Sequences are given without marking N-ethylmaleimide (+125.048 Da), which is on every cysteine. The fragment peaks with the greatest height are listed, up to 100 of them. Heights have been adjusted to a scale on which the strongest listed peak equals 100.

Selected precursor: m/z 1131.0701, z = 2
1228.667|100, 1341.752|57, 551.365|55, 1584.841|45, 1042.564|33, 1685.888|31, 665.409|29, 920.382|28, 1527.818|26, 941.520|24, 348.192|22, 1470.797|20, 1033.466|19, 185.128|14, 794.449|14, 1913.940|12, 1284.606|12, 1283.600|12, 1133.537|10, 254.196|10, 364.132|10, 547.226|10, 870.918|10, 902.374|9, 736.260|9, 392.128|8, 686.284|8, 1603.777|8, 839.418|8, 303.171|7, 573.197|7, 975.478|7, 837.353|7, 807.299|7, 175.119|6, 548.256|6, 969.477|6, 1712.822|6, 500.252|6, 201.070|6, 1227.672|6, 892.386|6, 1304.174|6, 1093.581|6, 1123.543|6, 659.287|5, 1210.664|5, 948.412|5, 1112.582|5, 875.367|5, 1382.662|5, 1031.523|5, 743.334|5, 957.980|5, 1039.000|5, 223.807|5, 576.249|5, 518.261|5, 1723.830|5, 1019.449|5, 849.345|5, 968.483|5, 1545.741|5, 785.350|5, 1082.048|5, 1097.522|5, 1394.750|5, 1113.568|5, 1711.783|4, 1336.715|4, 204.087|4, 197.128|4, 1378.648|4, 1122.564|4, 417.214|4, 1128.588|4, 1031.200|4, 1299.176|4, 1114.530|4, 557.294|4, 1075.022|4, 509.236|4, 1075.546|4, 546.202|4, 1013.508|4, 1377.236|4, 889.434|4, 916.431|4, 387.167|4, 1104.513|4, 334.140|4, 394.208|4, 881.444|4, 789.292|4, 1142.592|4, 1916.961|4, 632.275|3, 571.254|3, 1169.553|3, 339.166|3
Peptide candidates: {"LAYCTGGEIVSTFENPSLVK[+8.0142]": "confident"}
Elemental formula: C95[13C]6H157N21[15N]2O33S
Calculated monoisotopic mass: 2260.1177 Da
Error: +3.5 ppm
Matched intensity: 62%
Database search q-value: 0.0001
Protein: T-complex protein 1 subunit beta (CCT2, Q9W392)
Protein's organism: Drosophila melanogaster
Assignments: b2 at 185.13, y2 at 254.20, b3 at 348.19, internal YC-CO at 364.13, internal YC at 392.13, a4 at 548.26, y5 at 551.37, b4 at 576.25, b5-H2O at 659.29, y6 at 665.41, y7 at 794.45, a8 at 892.39, b8-H2O at 902.37, b8 at 920.38, y8 at 941.52, b9 at 1033.47, y18^2 at 1039.00, y9 at 1042.56, y10-NH3 at 1112.58, b10-H2O at 1114.53, y11-H2O at 1210.66, y11 at 1228.67, y12 at 1341.75, y13 at 1470.80, y14 at 1527.82, y15 at 1584.84, y16 at 1685.89, y17 at 1913.94

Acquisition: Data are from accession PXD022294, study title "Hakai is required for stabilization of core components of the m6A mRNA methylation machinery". In terms of species, the sample is from Drosophila melanogaster. Sample conditions: strain: S2R+; material: cells; silac mix: Hakai knockdown (heavy) vs lacZ control knockdown (light), forward. The enzyme used for digestion was trypsin. Run on Q Exactive Plus, fragmented with HCD.